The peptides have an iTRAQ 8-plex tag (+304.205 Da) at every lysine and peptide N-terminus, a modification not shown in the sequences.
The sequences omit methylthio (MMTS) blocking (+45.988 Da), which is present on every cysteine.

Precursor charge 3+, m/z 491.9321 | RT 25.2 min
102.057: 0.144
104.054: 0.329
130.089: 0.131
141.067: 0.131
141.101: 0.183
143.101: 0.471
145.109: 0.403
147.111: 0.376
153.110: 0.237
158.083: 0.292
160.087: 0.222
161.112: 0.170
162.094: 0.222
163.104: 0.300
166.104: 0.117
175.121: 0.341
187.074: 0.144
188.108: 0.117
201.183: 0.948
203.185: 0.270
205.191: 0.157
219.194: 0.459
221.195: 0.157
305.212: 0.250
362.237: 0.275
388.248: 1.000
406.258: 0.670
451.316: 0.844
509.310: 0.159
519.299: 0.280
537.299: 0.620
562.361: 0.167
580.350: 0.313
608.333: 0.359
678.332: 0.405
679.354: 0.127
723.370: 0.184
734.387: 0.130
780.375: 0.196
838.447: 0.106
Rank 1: TMADGNEK - 0.99
Theoretical neutral mass: 1472.7755 Da | Explained intensity: 33% | Protein's organism: Homo sapiens
Peak identities:
* 104.054 = imm. M
* 305.212 = intact tag
* 406.258 = b1
* 451.316 = y1
* 509.310 = a2
* 537.299 = b2
* 580.350 = y2
* 608.333 = b3
* 723.370 = b4
* 734.387 = y4-NH3
* 780.375 = b5

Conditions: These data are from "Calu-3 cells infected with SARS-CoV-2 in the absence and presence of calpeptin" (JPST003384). Origin (species): Homo sapiens. Sample details: strain: Calu-3; material: cells. Protease for the digest: trypsin. The mass spectrometer used for acquisition was TripleTOF 5600.